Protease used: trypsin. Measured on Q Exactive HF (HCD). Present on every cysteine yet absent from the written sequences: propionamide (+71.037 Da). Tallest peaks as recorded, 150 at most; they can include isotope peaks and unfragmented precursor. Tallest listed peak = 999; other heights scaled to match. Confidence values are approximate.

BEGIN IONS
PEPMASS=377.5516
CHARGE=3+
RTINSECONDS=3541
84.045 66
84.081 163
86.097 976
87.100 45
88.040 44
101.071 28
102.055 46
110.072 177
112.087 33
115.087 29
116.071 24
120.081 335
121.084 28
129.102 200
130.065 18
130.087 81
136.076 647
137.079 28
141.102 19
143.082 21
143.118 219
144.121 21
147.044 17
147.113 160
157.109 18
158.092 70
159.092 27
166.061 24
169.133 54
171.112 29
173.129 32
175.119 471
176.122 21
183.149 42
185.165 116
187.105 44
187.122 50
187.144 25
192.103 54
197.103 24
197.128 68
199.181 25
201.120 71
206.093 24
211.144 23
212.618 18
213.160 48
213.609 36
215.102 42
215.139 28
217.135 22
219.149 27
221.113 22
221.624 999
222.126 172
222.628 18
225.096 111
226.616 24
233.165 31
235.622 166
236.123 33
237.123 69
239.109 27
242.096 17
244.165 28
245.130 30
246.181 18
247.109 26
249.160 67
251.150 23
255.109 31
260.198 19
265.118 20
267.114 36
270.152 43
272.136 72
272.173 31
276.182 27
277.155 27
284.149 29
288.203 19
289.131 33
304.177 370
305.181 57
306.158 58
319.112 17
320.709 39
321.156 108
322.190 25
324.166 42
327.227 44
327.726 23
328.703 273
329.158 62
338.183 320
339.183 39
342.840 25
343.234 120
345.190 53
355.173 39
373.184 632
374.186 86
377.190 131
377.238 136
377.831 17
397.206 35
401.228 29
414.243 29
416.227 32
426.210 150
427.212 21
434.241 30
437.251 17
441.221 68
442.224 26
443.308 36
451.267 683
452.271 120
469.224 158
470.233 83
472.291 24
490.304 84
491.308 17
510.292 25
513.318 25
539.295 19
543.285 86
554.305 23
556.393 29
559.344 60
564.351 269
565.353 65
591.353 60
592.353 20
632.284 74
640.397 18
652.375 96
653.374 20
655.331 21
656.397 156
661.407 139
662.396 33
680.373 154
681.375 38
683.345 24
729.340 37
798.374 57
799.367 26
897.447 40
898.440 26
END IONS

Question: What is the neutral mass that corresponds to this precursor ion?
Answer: 1129.633 Da = 3 × (m/z − 1.00728).

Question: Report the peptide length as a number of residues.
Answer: The peptide has 9 residues.

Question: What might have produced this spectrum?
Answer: DRTPPLLYR
Estimated confidence: secure
Lower-ranked matches: none in contention

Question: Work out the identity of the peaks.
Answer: 86.097 [immonium L/I]; 451.267 [y3]; 136.076 [immonium Y]; 373.184 [b3]; 175.119 [y1]; 338.183 [y2]; 564.351 [y4]; 235.622 [b4^2]; 680.373 [b6]; 661.407 [y5]; 452.271 [y3 iso1]; 321.156 [y2-NH3]; 652.375 [a6]; 374.186 [b3 iso1]; 272.136 [b2]; 158.092 [y1-NH3]; 249.160 [internal-LY-CO]; 565.353 [y4 iso1]; 345.190 [a3]; 87.100 [immonium L/I iso1]; 88.040 [a1]; 183.149 [internal-PL-CO]; 339.183 [y2 iso1]; 355.173 [b3-H2O]; 681.375 [b6 iso1]; 112.087 [immonium R-NH3]; 236.123 [b4^2 iso1]; 255.109 [b2-NH3]; 434.241 [y3-NH3]; 284.149 [b5^2]; 137.079 [immonium Y iso1]; 277.155 [internal-LY]; 226.616 [b4-H2O^2]; 211.144 [internal-PL]; 176.122 [y1 iso1]; 653.374 [a6 iso1]; 157.109 [y1-H2O]

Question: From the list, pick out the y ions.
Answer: y1, y2, y3, y4 and y5.